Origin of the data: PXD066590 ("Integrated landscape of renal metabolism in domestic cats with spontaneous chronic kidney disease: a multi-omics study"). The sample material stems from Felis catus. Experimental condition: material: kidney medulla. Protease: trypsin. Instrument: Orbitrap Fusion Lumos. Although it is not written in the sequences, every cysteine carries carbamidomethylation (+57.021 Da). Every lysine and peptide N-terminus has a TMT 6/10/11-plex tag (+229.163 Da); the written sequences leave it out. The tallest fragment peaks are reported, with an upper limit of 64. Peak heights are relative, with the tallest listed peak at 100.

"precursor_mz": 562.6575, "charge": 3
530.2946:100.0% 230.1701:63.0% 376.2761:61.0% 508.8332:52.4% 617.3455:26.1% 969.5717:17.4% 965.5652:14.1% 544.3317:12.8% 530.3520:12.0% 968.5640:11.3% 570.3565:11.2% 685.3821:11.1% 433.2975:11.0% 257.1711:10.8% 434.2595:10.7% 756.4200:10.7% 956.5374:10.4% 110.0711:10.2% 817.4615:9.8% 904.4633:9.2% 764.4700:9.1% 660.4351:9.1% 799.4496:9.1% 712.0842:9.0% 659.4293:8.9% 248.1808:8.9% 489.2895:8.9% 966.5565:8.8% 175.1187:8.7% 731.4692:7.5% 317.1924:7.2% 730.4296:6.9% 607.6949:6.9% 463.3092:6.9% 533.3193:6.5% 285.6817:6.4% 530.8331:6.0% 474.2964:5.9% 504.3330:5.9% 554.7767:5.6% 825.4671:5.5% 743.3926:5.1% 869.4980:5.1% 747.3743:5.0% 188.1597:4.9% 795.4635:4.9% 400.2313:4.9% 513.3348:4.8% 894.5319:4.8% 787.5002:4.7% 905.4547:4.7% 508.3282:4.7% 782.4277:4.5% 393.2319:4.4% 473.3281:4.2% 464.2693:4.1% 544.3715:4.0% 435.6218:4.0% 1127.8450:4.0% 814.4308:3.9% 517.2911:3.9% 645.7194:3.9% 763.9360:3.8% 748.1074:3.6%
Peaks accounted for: 110.0711 is immonium H; 230.1701 is intact tag; 257.1711 is y2 2+; 285.6817 is y3 2+; 376.2761 is y1; 489.2895 is b3; 513.3348 is y2; 570.3565 is y3; 617.3455 is b4; 685.3821 is y4; 730.4296 is b5; 756.4200 is y5; 799.4496 is b6-H2O; 817.4615 is b6; 869.4980 is y6; 956.5374 is y7
Leading candidate: TSAQISLADGHK
Reliability: 0.99
Alternatives: none found
Modifications: only the fixed ones
Monoisotopic mass: 1684.9514 Da
Intensity explained: 36%
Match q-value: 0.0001
From protein: von Willebrand factor A domain containing 5A (VWA5A, A0ABI7Z450)
Protein positions: 212-223
Species: Felis catus
Residues whose order the peaks leave open: T1-A3